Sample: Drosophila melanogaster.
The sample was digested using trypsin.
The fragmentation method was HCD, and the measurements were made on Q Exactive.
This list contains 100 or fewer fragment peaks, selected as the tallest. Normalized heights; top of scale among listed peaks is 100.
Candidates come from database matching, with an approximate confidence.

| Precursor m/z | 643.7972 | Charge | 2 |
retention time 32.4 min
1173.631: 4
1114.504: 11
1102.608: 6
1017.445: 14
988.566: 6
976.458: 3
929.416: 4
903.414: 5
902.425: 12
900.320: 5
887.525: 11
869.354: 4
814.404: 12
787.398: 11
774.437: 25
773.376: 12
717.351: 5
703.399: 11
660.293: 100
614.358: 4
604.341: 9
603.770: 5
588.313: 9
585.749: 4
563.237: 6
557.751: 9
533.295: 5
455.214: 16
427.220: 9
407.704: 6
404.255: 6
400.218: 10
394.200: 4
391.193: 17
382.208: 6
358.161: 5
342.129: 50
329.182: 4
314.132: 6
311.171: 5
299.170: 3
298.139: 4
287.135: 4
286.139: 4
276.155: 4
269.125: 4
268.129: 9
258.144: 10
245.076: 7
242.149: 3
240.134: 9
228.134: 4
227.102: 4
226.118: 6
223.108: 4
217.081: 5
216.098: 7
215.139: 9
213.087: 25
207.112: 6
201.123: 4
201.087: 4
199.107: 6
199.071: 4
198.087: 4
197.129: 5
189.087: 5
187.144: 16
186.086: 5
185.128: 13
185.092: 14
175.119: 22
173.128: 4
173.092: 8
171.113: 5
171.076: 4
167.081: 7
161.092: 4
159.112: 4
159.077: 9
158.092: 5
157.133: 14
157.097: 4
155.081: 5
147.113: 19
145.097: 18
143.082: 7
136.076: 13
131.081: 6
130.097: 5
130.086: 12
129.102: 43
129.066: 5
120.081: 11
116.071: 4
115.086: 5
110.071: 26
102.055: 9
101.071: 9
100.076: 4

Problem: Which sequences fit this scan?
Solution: TAPDELPGDSER
Conf.: secure, 99%

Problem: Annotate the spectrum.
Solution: 175.119 [y1], 391.193 [y3], 563.237 [y5], 660.293 [y6], 773.376 [y7], 902.425 [y8], 1017.445 [y9], 1114.504 [y10], 557.751 [y10(2+)], 173.092 [b2], 158.092 [y1-17], 287.135 [y2-17], 155.081 [b2-18], 145.097 [a2], 242.149 [a3], 342.129 [int(PDE)], 358.161 [int(DEL)], 455.214 [int(PDEL)], 102.055 [imm(E)]

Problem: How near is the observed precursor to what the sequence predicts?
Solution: The m/z calculates to 643.7966, so the error is +0.9 ppm.

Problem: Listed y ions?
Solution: y1, y3, y5, y6, y7, y8, y9 and y10.

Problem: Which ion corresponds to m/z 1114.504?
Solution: That peak, m/z 1114.504, is y10: the last 10 residues (PDELPGDSER), charge 1+.